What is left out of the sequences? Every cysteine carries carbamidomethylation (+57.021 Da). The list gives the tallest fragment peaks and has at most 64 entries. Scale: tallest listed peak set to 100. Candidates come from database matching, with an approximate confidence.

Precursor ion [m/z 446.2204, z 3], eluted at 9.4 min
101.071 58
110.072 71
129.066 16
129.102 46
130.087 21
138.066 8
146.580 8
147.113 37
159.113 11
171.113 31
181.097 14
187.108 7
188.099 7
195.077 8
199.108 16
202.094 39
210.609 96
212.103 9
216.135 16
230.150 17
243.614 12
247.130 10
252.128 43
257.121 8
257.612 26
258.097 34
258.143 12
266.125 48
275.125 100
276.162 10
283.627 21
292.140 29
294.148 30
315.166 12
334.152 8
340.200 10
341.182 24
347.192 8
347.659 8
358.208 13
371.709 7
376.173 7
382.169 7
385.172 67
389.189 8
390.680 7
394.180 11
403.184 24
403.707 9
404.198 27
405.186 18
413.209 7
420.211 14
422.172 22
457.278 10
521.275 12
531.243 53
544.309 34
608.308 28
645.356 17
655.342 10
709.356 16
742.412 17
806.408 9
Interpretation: HHQQPTSVQM[Oxidation]K
Confidence in the match: 0.99
Elemental formula: C55H89N19O18S | Theoretical neutral mass: 1335.6354 Da | Error: +3.0 ppm | Cleavages seen: 8 of 10 | Organism: Caenorhabditis elegans | Measured neutral mass: 1335.639 Da | Stretches of unproven order: V8-Q9
Explained peaks:
ion	m/z
y1	147.113
y2	294.148
y4	521.275
y5	608.308
y6	709.356
y7	806.408
y7^2+	403.707
b2	275.125
b2^2+	138.066
b3	403.184
b3^2+	202.094
b4	531.243
b4^2+	266.125
y1-H2O	129.102
y1-NH3	130.087
y2-CH4SO	230.150
y3-CH4SO	358.208
y3-H2O	404.198
y4-CH4SO	457.278
y5-CH4SO	544.309
y6-CH4SO	645.356
y7-CH4SO	742.412
y7-CH4SO^2+	371.709
b3-H2O	385.172
b4-H2O^2+	257.121
b4-NH3^2+	257.612
a2	247.130
internal SV-CO	159.113
internal PT-CO	171.113
internal PT-H2O	181.097
internal SV	187.108
internal PT	199.108
internal SVQ	315.166
internal HQQ	394.180
imm Q	101.071
imm H	110.072

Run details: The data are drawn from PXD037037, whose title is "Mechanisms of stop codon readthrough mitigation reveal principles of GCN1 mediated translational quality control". Species in the dataset: Caenorhabditis elegans and Homo sapiens. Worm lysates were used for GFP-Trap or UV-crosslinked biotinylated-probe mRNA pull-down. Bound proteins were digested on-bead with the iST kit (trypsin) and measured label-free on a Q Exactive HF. Digest: trypsin. Data were collected with HCD fragmentation on Q Exactive HF.